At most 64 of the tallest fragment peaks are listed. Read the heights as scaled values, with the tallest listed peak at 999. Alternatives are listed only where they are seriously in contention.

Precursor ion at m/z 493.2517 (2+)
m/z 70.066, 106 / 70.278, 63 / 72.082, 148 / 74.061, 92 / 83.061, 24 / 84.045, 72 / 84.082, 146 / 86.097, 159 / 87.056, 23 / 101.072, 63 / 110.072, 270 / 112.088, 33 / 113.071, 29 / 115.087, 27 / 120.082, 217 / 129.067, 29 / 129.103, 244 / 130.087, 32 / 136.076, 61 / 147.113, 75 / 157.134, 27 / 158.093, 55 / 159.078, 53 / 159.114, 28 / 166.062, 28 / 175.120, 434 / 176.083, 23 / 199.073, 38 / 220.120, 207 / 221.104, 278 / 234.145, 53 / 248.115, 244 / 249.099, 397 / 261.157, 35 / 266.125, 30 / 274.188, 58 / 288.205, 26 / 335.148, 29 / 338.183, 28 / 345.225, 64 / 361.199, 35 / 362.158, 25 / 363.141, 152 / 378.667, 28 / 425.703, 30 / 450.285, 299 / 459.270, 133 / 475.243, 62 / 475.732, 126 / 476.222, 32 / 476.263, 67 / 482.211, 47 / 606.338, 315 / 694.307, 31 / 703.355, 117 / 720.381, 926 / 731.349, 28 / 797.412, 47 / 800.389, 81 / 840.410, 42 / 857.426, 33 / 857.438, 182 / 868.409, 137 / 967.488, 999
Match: QHNFNAVR (99%)
Elemental formula: C42H64N16O12
Precursor error: -0.1 ppm
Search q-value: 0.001
Observed mass: 984.489 Da
Residues the ladder does not order: none
Peak assignments: 175.12: y1, 274.19: y2, 345.23: y3, 459.27: y4, 606.34: y5, 720.38: y6, 857.44: y7, 266.13: b2, 158.09: y1-17, 703.36: y6-17, 840.41: y7-17, 248.12: b2-18, 249.10: b2-17, 362.16: b3-18, 363.14: b3-17, 694.31: b6-18, 101.07: a1, 72.08: imm(V), 84.05: imm(Q-17), 87.06: imm(N), 110.07: imm(H), 112.09: imm(R-17), 120.08: imm(F)

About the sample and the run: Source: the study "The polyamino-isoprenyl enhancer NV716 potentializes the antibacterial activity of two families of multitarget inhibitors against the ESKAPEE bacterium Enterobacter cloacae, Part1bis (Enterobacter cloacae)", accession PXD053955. The sample is from Enterobacter cloacae. Sample conditions: strain: ATCC 23355; material: cell lysate; extract: streptavidin enrichment of click-labelled proteins. The digestion used trypsin. Source instrument: Q Exactive Plus. Note that fragments of known charge are reported as if singly charged.